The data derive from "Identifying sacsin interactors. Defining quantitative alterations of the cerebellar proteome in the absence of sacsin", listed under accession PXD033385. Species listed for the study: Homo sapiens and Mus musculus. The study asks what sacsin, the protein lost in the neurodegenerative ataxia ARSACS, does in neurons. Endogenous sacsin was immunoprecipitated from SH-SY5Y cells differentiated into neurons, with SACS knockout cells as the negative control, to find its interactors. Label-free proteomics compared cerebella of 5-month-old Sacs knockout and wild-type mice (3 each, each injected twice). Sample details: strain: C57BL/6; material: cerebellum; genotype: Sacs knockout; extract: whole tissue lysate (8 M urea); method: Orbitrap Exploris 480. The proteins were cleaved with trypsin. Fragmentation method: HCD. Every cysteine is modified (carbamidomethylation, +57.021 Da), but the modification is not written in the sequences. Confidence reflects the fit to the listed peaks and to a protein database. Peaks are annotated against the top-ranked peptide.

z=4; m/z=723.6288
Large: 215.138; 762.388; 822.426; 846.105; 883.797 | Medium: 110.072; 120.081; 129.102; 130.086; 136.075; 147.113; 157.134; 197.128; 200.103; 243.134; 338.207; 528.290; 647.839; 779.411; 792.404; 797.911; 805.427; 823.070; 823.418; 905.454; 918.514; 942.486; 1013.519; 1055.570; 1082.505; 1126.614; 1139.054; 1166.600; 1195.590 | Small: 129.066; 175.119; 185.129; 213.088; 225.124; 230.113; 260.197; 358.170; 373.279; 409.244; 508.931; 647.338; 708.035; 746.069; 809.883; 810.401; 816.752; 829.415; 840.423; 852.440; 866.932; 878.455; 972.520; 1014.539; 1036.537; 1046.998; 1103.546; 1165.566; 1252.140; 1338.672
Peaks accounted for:
y1 +K	147.113
y2 +I	260.197
y3 +L	373.279
y7	805.427
y8 +L	918.514
y13++	762.388
y14++ +A	797.911
y18+++	708.035
y20+++ +TI	779.411
y21+++ +E	822.426
y22+++ +A	846.105
y23+++ +L	883.797
b2 +EI	243.134
b9	1055.570
b9++	528.290
b22+++	840.423
y1-H2O	129.102
y1-NH3	130.086
y11-H2O++	647.338
y11-NH3++	647.839
b2-H2O	225.124
b3-H2O	338.207
b4-H2O	409.244
b10-H2O	1166.600
a2	215.138
int. LA-CO	157.134
int. LA	185.129
int. PD	213.088
imm. H	110.072
Ranking:
1) EILAETIREELAPDQQHLSTEDLIK - 0.99
Modified residues: none
Monoisotopic mass: 2890.4924 Da
Mass error: -2.2 ppm
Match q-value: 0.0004
Neutral mass: 2890.486 Da